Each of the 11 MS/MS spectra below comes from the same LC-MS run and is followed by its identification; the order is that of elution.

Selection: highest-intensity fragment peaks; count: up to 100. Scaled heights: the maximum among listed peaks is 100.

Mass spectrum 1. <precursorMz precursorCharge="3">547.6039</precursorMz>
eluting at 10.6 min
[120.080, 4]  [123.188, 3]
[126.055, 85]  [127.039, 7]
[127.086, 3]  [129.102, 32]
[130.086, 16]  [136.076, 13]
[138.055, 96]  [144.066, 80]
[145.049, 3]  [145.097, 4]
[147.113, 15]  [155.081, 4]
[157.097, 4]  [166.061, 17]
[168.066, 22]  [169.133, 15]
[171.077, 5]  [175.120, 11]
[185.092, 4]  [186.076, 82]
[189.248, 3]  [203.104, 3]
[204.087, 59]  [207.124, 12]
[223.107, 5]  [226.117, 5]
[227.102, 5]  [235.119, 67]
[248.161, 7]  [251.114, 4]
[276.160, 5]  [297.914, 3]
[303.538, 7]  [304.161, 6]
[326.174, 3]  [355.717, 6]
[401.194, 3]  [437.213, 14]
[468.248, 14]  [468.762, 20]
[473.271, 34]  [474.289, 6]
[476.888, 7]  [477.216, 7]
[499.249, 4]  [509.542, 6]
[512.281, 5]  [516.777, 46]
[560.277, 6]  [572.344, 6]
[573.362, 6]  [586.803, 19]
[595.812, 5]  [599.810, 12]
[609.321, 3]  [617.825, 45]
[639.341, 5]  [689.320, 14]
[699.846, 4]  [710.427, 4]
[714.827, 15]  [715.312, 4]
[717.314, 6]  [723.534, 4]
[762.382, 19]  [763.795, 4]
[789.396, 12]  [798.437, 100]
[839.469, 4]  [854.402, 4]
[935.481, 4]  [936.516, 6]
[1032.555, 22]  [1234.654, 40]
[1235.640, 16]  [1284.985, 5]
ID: TTPHPEVPQTK and O-linked sugar of composition HexNAc2 (+406.159 Da), position not fixed by the fragments
Conf.: 90%
Competing matches: n/a
Peak labels: y1-18 129.102, y1-17 130.086, ox HexNAc fragment 138.055, ox HexNAc fragment 144.066, y1 147.113, ox HexNAc-2H2O 168.066, b2-18 185.092, ox HexNAc-H2O 186.076, b2 203.104, ox HexNAc 204.087, int(PH-28) 207.124, int(PQ) 226.117, int(PE) 227.102, int(PH) 235.119, y2 248.161, int(PEV) 326.174, b4 437.213, y8(2+) 468.248, y4 473.271, y9(2+) 516.777, y5 572.344, Y0(2+) 617.825, b7 762.382, y7 798.437, y8 935.481, y9 1032.555, Y0 1234.654

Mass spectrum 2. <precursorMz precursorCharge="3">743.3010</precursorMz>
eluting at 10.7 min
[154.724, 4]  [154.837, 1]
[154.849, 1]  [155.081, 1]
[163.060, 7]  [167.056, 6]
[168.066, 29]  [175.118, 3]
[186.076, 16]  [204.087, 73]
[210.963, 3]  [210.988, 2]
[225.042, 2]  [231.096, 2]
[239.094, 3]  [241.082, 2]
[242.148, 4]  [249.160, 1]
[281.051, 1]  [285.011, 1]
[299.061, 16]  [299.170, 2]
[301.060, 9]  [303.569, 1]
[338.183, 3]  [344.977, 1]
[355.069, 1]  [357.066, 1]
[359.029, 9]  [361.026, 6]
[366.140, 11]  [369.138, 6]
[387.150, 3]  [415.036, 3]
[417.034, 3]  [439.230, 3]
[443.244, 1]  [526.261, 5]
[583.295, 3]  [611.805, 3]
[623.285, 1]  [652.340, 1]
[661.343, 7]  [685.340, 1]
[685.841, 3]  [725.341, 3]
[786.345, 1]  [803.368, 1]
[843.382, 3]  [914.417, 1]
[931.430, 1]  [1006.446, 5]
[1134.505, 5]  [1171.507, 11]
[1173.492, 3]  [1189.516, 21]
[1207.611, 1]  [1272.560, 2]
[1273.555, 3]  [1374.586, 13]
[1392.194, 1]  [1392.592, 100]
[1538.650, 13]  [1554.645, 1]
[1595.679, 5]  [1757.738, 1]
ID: EEQYN[Glycan:HexNAc2Hex3Fuc1]STYR
Conf.: 90%
Competing matches: n/a
Mods: an N-glycan of composition HexNAc2Hex3Fuc1 on N5
Peak labels: ox HexNAc-2H2O 168.066, y1 175.118, ox HexNAc-H2O 186.076, ox HexNAc 204.087, a2 231.096, b2-18 241.082, y2 338.183, ox HexHexNAc 366.140, b3-18 369.138, b3 387.150, y3 439.230, y4 526.261, y5-17 623.285, y6-17 786.345, y6 803.368, y7 931.430, Y0 1189.516, Y1 1392.592, Y1+Fuc 1538.650, Y2 1595.679, Y3 1757.738

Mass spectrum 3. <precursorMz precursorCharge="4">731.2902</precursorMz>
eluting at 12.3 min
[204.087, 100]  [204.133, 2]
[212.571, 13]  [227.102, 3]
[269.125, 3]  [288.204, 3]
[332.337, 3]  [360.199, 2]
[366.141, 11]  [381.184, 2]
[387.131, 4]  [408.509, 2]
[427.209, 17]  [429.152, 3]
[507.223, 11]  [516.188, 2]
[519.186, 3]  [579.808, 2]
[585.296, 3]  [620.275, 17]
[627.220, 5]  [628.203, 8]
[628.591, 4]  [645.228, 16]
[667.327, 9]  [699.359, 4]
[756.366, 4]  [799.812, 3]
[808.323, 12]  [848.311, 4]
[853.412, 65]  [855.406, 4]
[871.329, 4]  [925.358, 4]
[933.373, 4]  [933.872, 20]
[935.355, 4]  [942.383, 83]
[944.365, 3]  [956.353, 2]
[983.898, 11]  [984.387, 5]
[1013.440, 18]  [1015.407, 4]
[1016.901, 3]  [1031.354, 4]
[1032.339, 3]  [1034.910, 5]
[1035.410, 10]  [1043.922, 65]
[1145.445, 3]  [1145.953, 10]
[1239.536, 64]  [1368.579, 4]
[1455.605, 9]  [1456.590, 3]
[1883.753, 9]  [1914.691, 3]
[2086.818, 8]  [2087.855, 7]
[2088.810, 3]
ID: GPNC[Carbamidomethyl]SEPEC[Carbamidomethyl]PGNC[Carbamidomethyl]HLR plus an N-glycan near 1038 Da; its composition is open
Conf.: 90%
Competing matches: n/a
Peak labels: ox HexNAc 204.087, int(EP) 227.102, b3 269.125, y2 288.204, ox HexHexNAc 366.141, int(PEC[Carbamidomethyl]) 387.131, y7(2+) 427.209, b4 429.152, y8(2+) 507.223, b5 516.188, y4 585.296, y10(2+) 620.275, b6-18 627.220, b6-17 628.203, Y0(3+) 628.591, b6 645.228, y6 756.366, y13-17(2+) 799.812, y13(2+) 808.323, y7 853.412, b8 871.329, Y0(2+) 942.383, y8 1013.440, b9 1031.354, Y1(2+) 1043.922, y10 1239.536, y11 1368.579, y12 1455.605, Y0 1883.753, Y1 2086.818

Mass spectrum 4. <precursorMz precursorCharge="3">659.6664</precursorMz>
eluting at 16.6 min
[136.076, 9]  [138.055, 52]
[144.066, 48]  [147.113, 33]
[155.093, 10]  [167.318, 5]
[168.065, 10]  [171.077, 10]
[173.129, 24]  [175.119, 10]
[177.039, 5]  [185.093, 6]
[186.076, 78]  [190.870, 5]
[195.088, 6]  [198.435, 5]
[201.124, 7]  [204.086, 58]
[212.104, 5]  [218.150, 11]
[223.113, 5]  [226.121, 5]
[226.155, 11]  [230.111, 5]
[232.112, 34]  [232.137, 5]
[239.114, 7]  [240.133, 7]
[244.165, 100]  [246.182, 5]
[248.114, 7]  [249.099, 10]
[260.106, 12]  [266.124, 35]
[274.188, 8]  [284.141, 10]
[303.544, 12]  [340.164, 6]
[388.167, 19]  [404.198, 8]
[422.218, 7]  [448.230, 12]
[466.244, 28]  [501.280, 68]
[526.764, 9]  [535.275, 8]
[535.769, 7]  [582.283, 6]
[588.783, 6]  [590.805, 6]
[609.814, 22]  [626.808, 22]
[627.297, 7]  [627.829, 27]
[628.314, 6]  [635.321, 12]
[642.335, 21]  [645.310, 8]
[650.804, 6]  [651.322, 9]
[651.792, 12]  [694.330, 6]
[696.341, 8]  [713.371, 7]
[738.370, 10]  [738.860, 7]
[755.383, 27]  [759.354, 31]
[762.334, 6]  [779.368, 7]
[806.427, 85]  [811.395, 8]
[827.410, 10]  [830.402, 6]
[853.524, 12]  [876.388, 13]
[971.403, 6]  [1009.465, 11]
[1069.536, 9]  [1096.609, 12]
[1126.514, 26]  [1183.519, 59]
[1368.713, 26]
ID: C[Carbamidomethyl]VQKENPLT[Glycan:O-HexNAc1Hex1]QAVPK
Conf.: 90%
Competing matches: n/a
Mods: carbamidomethylation on C1 and O-linked sugar of composition HexNAc1Hex1 on T9
Taxon: Homo sapiens
Peak labels: ox HexNAc fragment 138.055, ox HexNAc fragment 144.066, y1 147.113, ox HexNAc-2H2O 168.065, ox HexNAc-H2O 186.076, ox HexNAc 204.086, int(NP) 212.104, y2-18 226.155, a2 232.112, y2 244.165, b2 260.106, b3 388.167, b9-18(2+) 526.764, b9(2+) 535.769, b11-17(2+) 626.808, b5-18 627.297, b11(2+) 635.321, b5 645.310, b6 759.354, Y0(2+) 806.427, y8 853.524, y10 1096.609, b12 1368.713

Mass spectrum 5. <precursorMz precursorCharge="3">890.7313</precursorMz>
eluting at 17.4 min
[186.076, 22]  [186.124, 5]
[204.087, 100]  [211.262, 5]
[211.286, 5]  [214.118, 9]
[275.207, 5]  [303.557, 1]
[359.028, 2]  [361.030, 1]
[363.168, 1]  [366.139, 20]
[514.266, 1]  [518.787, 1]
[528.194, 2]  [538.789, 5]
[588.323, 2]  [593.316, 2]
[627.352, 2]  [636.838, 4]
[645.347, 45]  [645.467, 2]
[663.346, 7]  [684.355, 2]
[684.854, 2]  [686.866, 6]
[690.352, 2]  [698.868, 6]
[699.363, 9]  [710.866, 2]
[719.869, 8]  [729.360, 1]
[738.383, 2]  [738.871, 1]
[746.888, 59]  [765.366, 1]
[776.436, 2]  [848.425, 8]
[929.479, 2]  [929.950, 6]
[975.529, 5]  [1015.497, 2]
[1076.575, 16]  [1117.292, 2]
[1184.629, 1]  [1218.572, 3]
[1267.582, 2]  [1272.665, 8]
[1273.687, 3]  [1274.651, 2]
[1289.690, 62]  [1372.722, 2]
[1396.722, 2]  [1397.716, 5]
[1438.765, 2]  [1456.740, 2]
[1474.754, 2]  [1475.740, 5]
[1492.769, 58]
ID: N[Glycan:HexNAc2Hex6]VTAQIC[Carbamidomethyl]IDKK as its M+2 isotope
Conf.: 90%
Competing matches: n/a
Mods: an N-glycan of composition HexNAc2Hex6 on N1 and carbamidomethylation on C7
Taxon: Homo sapiens
Peak labels: ox HexNAc-H2O 186.076, a2 186.124, ox HexNAc 204.087, b2 214.118, y2 275.207, ox HexHexNAc 366.139, b5 514.266, ox Hex2HexNAc 528.194, y9(2+) 538.789, y10(2+) 588.323, b6 627.352, y5-18 645.347, y5 663.346, Y1(2+) 746.888, y6 776.436, Y2(2+) 848.425, y8 975.529, b9 1015.497, y9 1076.575, Y0 1289.690, Y1 1492.769

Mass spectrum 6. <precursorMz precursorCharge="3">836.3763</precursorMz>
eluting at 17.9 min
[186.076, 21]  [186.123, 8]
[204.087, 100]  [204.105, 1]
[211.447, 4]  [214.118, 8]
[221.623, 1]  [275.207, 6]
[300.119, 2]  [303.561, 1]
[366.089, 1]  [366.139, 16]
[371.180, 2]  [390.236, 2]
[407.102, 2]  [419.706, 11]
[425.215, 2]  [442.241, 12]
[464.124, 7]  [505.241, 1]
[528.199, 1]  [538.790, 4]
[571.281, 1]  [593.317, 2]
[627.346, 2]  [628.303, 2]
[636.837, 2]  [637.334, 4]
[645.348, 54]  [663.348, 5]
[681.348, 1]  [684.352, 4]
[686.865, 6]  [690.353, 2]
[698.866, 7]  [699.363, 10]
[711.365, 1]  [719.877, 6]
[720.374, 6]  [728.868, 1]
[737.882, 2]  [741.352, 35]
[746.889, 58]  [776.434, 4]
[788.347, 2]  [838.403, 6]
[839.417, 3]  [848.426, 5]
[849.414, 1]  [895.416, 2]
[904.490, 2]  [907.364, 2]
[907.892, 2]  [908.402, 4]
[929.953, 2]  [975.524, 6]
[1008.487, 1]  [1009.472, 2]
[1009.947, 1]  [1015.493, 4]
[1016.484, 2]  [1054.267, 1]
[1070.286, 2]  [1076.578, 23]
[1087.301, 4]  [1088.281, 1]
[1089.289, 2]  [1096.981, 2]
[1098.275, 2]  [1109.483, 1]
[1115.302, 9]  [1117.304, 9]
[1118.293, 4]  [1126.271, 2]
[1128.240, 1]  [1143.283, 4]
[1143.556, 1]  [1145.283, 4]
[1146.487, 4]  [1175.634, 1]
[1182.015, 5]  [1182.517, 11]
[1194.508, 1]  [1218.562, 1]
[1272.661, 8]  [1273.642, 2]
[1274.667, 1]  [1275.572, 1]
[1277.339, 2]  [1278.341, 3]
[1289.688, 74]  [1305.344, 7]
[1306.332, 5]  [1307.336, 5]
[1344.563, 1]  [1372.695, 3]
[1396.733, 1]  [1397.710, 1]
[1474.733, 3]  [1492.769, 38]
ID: N[Glycan:HexNAc2Hex5]VTAQIC[Carbamidomethyl]IDKK as its M+1 isotope
Conf.: 90%
Competing matches: n/a
Mods: an N-glycan of composition HexNAc2Hex5 on N1 and carbamidomethylation on C7
Taxon: Homo sapiens
Peak labels: ox HexNAc-H2O 186.076, a2 186.123, ox HexNAc 204.087, b2 214.118, y2 275.207, ox HexHexNAc 366.139, y3 390.236, ox Hex2HexNAc 528.199, y9(2+) 538.790, b6 627.346, y5-18 645.348, y5 663.348, Y1(2+) 746.889, y6 776.434, Y2(2+) 848.426, y7 904.490, y8 975.524, b9 1015.493, y9 1076.578, y10 1175.634, Y0 1289.688, Y1 1492.769

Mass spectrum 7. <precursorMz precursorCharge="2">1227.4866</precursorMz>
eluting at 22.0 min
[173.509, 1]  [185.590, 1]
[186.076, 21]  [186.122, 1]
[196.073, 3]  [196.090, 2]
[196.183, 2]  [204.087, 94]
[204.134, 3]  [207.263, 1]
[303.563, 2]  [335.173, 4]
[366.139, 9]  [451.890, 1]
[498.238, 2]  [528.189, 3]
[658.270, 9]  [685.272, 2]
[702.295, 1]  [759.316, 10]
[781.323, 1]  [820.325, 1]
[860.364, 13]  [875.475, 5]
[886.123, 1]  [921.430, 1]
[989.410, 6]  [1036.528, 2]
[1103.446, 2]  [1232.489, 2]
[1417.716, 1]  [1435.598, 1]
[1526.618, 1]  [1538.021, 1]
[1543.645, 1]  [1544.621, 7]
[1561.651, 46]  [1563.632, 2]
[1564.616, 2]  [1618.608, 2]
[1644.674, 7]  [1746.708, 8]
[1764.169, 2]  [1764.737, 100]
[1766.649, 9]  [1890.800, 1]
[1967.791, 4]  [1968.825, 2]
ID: ISEEN[Glycan:HexNAc2Hex3]ETTC[Carbamidomethyl]YMGK
Conf.: 90%
Competing matches: n/a
Mods: an N-glycan of composition HexNAc2Hex3 on N5 and carbamidomethylation on C9
Taxon: Homo sapiens
Peak labels: ox HexNAc-H2O 186.076, y2-18 186.122, ox HexNAc 204.087, y2 204.134, y3 335.173, ox HexHexNAc 366.139, y4 498.238, ox Hex2HexNAc 528.189, y5 658.270, b6-17 685.272, b6 702.295, y6 759.316, Y0(2+) 781.323, y7 860.364, y8 989.410, y9 1103.446, y10 1232.489, Y0 1561.651, Y1 1764.737, Y2 1967.791

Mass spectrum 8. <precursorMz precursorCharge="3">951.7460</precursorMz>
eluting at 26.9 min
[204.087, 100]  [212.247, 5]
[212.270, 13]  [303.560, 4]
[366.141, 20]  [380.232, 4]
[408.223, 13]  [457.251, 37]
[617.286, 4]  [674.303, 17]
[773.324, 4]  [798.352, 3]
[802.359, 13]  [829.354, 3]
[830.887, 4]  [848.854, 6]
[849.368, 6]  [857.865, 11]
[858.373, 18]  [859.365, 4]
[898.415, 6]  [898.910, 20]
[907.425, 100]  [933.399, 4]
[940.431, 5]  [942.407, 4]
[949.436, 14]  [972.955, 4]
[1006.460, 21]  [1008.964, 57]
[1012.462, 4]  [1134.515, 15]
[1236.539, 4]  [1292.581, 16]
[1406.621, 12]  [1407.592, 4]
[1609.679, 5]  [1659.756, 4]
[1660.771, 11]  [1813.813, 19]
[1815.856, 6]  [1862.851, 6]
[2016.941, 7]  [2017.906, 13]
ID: GPPGVNGTQGFQGC[Carbamidomethyl]PGQR carrying about 1038 Da of N-glycan of unsettled composition, taking the precursor as the M+1 isotope peak
Conf.: 90%
Competing matches: n/a
Peak labels: ox HexNAc 204.087, ox HexHexNAc 366.141, a5 380.232, b5 408.223, y4 457.251, y5 617.286, y6 674.303, y7 802.359, Y0(2+) 907.425, y8 949.436, y9 1006.460, Y1(2+) 1008.964, y10 1134.515, y12 1292.581, y13 1406.621, y16 1659.756, Y0 1813.813, Y1 2016.941

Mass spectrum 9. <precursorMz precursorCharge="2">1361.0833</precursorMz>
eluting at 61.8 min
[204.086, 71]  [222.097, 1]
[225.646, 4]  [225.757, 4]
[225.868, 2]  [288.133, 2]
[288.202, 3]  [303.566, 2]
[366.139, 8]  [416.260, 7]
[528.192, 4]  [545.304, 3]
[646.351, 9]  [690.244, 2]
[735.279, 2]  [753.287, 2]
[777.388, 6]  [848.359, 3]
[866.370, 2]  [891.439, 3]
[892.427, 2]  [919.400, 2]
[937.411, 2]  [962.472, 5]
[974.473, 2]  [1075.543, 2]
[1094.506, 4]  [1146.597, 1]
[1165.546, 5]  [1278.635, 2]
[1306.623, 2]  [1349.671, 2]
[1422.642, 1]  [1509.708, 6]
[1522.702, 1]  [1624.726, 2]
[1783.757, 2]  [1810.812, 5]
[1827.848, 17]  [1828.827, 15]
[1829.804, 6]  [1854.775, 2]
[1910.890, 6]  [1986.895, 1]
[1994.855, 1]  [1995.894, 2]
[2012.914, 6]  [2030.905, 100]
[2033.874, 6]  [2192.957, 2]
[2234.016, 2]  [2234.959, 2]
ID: GTFTDC[Carbamidomethyl]ALAN[Glycan:HexNAc2Hex3]MTEQIR as its M+1 isotope
Conf.: 90%
Competing matches: n/a
Mods: carbamidomethylation on C6 and an N-glycan of composition HexNAc2Hex3 on N10
Taxon: Homo sapiens
Peak labels: ox HexNAc 204.086, b3-18 288.133, y2 288.202, ox HexHexNAc 366.139, y3 416.260, ox Hex2HexNAc 528.192, y4 545.304, y5 646.351, b7-18 735.279, b7 753.287, y6 777.388, b8-18 848.359, b8 866.370, y7 891.439, b9-18 919.400, b9 937.411, y8 962.472, y9 1075.543, y10 1146.597, y11 1306.623, y13 1522.702, Y0 1827.848, Y1 2030.905, Y2 2234.016

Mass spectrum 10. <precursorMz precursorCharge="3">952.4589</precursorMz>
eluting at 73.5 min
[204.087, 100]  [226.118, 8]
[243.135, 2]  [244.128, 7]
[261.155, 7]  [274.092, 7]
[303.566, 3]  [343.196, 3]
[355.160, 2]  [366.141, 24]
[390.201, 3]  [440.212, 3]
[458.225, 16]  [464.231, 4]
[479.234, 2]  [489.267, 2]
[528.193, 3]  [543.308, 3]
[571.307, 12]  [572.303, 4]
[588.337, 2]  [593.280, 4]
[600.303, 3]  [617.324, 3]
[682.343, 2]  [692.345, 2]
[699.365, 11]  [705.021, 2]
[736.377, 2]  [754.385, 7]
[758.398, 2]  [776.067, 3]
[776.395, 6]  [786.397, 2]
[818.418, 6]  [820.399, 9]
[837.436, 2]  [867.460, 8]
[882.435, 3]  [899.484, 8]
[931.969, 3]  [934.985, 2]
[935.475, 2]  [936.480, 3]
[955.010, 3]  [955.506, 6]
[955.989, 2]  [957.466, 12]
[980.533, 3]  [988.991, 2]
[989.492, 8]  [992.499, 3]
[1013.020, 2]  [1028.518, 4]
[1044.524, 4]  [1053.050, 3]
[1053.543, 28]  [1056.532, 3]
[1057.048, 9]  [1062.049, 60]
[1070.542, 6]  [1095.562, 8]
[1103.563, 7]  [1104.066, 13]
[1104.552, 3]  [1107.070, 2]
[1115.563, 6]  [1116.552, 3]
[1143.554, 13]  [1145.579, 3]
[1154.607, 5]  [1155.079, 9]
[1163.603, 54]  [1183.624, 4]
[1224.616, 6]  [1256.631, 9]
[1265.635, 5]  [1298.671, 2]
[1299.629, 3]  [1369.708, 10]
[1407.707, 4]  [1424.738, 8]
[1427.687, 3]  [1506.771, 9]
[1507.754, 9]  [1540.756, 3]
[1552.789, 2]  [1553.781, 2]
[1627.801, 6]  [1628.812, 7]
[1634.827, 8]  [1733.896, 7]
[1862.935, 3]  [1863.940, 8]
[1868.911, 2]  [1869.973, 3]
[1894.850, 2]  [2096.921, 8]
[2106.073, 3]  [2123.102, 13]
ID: VDKDLQSLEDILHQVEN[Glycan:HexNAc2Hex2]K as its M+2 isotope
Conf.: 90%
Competing matches: n/a
Mods: an N-glycan of composition HexNAc2Hex2 on N17
Taxon: Homo sapiens
Peak labels: ox HexNAc 204.087, int(LE) 243.135, y2-17 244.128, y2 261.155, b3 343.196, ox HexHexNAc 366.141, y3 390.201, b4-18 440.212, b4 458.225, y4 489.267, ox Hex2HexNAc 528.193, a5 543.308, b5 571.307, y5-17 600.303, y5 617.324, b6-17 682.343, b6 699.365, y6-18 736.377, y6 754.385, a7 758.398, Y1(3+) 776.067, Y1(3+)+i 776.395, b7 786.397, y7 867.460, y15-17(2+) 882.435, b8 899.484, b16(2+) 931.969, y16(2+) 955.010, y16(2+)+i 955.506, y8 980.533, b17(2+) 988.991, b17(2+)+i 989.492, b9 1028.518, Y0(2+) 1062.049, y9 1095.562, b10 1143.554, Y1(2+) 1163.603, y10 1224.616, b11 1256.631, b12 1369.708, y12-17 1407.707, y12 1424.738, b13 1506.771, y13 1552.789, y13+i 1553.781, b14 1634.827, b15 1733.896, b16 1862.935, b16+i 1863.940, Y0 2123.102

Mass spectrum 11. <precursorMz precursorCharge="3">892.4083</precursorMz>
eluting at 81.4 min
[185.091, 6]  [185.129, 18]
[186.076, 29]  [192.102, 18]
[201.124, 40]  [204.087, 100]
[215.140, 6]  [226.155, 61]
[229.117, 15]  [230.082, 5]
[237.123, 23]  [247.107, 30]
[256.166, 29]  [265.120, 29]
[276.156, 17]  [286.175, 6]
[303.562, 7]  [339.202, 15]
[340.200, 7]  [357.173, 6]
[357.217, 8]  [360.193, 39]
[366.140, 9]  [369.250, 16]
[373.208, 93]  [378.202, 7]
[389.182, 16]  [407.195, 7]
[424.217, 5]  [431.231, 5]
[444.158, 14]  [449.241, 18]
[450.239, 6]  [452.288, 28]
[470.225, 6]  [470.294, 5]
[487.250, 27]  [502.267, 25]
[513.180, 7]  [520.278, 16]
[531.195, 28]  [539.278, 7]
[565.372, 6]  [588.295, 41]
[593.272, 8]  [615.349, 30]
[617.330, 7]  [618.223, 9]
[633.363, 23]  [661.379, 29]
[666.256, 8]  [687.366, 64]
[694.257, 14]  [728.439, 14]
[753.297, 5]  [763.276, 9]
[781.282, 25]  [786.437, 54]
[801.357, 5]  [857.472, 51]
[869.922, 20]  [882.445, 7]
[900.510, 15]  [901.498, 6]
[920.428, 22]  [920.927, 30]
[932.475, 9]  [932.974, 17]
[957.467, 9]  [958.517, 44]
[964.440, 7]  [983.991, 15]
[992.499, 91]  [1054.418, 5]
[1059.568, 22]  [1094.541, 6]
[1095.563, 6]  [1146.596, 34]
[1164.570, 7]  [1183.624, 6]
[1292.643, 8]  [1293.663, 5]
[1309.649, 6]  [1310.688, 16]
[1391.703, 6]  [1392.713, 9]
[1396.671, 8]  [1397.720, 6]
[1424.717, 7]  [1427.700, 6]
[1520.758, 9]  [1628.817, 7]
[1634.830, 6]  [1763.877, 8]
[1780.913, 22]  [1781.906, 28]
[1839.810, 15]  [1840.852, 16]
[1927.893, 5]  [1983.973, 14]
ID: DLQSLEDILHQVENK, glycosylated (about 892 Da of glycan, composition uncertain), taking the precursor as the M+2 isotope peak
Conf.: 90%
Competing matches: n/a
Peak labels: ox HexNAc-H2O 186.076, a2 201.124, ox HexNAc 204.087, b2 229.117, b3 357.173, ox HexHexNAc 366.140, b5-18 539.278, y5 617.330, b12-18(2+) 687.366, b7 801.357, Y1(2+) 992.499, y9 1095.563, b10-18 1146.596, b10 1164.570, b11 1292.643, b12 1391.703, b12+i 1392.713, y12 1424.717, b13 1520.758, b14 1634.830, Y0 1780.913, Y0+i 1781.906, Y1 1983.973

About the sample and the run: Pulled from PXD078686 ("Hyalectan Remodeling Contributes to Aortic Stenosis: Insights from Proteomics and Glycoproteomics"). Source species: Homo sapiens. Proteolysis: trypsin. Measured on Q Exactive HF (HCD).